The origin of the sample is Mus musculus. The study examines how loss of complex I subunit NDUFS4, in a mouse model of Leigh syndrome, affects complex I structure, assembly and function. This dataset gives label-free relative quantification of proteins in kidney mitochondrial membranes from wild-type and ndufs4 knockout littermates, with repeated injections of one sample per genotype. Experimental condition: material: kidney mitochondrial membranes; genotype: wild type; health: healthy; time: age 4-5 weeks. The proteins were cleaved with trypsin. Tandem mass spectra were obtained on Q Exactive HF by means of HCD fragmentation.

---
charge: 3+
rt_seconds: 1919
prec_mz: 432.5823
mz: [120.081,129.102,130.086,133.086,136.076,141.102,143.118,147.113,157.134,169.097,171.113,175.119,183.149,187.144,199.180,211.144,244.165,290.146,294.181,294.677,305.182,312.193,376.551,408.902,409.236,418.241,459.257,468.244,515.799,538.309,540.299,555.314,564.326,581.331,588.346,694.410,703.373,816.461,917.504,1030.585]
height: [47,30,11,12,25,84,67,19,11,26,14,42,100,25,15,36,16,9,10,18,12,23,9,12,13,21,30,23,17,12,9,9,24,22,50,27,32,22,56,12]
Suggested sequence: APPLTLDGIKDR - 0.99
Modified residues: none; Protein: Acyl carrier protein, mitochondrial (Ndufab1, Q9CR21); Position in protein: 71-82; Neutral mass: 1294.725 Da; Stretches of unproven order: G8-I9
Marked peaks: 141.102 = a2+, 143.118 = GI-CO internal, 169.097 = b2+, 171.113 = GI internal, 175.119 = y1+, 183.149 = PL-CO internal, 211.144 = PL internal, 290.146 = y2+, 294.181 = PLT-H2O internal, 294.677 = y5++, 312.193 = PLT internal, 376.551 = y10+++, 408.902 = y11+++, 409.236 = y11+++ isotope, 418.241 = y3+, 459.257 = y8++, 515.799 = y9++, 540.299 = PLTLD internal, 555.314 = y10-H2O++, 564.326 = y10++, 588.346 = y5+, 703.373 = y6+, 816.461 = y7+, 917.504 = y8+, 1030.585 = y9+